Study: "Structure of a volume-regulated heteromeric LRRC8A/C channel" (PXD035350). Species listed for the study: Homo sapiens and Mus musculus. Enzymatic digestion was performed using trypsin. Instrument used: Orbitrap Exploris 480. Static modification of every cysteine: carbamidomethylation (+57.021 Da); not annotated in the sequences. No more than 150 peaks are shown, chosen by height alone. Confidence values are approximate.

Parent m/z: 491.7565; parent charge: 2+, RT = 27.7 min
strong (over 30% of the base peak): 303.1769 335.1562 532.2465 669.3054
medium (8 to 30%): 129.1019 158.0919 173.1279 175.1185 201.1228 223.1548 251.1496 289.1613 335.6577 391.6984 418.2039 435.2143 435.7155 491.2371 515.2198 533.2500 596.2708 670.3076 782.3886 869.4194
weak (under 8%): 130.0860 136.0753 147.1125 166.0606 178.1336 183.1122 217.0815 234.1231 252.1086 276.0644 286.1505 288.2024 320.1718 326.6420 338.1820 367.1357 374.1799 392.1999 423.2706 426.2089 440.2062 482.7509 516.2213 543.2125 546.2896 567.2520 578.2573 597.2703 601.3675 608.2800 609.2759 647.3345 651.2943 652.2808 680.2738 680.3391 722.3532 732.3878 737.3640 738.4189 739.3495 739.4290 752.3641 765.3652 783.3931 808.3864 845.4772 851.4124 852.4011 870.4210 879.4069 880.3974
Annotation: y1 +R = 175.1185; y3 +GA = 303.1769; y4 +D = 418.2039; y5 +N = 532.2465; y6 +H = 669.3054; y6^2+ = 335.1562; y7 +L = 782.3886; y7^2+ = 391.6984; y8 +S = 869.4194; y8^2+ = 435.2143; b2 +LS = 201.1228; b6 = 680.3391; b8 +GA = 808.3864; y1-17 = 158.0919; y3-17 = 286.1505; y5-17 = 515.2198; y6-18 = 651.2943; y6-17 = 652.2808; y6-17^2+ = 326.6420; y7-17 = 765.3652; y8-18 = 851.4124; y8-17 = 852.4011; y8-18^2+ = 426.2089; b2-18 = 183.1122; a2 = 173.1279; parent-18^2+ = 482.7509; int. LH-28 = 223.1548; int. LH = 251.1496; int. HN = 252.1086; int. SLH-18 = 320.1718; int. SLH = 338.1820; int. HND = 367.1357; y6^2+ iso1 = 335.6577; y7^2+ iso1 = 392.1999; y8^2+ iso1 = 435.7155; y5-17 iso1 = 516.2213; y5 iso1 = 533.2500; y6 iso1 = 670.3076; y7 iso1 = 783.3931; y8 iso1 = 870.4210
Proposed peptide: LSLHNDGAR
ID confidence: firm
Modified residues: none
Calculated monoisotopic mass: 981.4992 Da
Explained intensity: 82%
Neutral mass: 981.498 Da
Stretches of unproven order: G7-A8